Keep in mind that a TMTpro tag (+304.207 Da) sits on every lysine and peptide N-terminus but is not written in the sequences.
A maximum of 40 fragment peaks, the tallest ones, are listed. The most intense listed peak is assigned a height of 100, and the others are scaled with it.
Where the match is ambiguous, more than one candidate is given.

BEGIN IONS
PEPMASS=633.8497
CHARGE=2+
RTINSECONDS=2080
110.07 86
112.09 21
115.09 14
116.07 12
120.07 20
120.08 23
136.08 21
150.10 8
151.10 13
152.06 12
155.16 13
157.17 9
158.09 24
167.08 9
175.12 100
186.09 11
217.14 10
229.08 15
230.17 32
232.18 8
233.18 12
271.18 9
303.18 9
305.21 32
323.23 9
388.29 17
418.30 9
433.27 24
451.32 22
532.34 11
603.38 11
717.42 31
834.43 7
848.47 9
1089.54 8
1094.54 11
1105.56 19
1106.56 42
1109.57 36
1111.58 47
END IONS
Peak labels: 175.12 y1 +R | 834.43 y7 | 433.27 b1 +Q | 532.34 b2 +V | 603.38 b3 +A | 717.42 b4 +N | 848.47 b5 +M | 158.09 y1-NH3 | 271.18 y2-NH3 | 112.09 Imm-R-NH3 | 305.21 cleaved tag
Candidate sequences:
1. QVANMMIR	99%
Modified residues: only the fixed ones
Chemical formula: C47[13C]7H96N14[15N]2O14S2
Error: -4.8 ppm
Bonds covered: 6 of 7
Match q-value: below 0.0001
Neutral mass: 1265.685 Da

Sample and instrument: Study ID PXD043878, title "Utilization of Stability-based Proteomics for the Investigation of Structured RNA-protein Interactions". The sample derives from Homo sapiens. The sample: strain: LNCaP; material: nuclear lysate. Enzyme used for proteolysis: trypsin. Acquired on Orbitrap Exploris 480 with HCD.